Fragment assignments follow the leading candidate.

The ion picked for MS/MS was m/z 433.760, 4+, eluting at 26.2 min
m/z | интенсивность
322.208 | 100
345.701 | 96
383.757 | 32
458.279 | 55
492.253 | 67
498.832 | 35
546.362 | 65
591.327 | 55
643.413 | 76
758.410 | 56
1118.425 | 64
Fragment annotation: y5 = 546.362; y6 +P = 643.413; y6++ = 322.208; int. PVSAH = 492.253; int. PVSAHV = 591.327
Likeliest peptide: GAPVSAHVVIGTPGTLKK
Reliability: 60%
Neutral mass: 1731.011 Da

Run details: Source organism: Arabidopsis thaliana. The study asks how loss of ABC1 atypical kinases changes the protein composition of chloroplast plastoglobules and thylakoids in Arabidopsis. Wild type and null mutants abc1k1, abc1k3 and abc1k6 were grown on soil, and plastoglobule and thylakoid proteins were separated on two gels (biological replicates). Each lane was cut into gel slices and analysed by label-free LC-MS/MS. Experimental condition: strain: Col-0; time: 2.5 weeks growth; medium: soil, 16 hour photoperiod. Proteins were cut into peptides with trypsin. Mass spectrometer: Q Exactive.